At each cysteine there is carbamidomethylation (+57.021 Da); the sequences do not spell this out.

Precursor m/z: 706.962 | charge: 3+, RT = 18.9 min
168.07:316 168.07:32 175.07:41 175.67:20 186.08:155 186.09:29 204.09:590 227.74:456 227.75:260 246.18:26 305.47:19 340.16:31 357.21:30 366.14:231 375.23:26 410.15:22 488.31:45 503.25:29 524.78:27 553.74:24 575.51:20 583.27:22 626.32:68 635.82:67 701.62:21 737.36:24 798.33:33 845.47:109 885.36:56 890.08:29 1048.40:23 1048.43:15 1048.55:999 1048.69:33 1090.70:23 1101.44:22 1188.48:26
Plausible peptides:
1) SSSQLGGNAESSESSETCSSK 0.90
Modifications: only the fixed ones
Observed mass: 2117.864 Da
Explained peaks:
y8 885.36
b2 175.07
y7 798.33
b5 503.25
y11 1188.48
y10 1101.44

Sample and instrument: The proteins were cleaved with trypsin. The spectra were recorded with HCD fragmentation.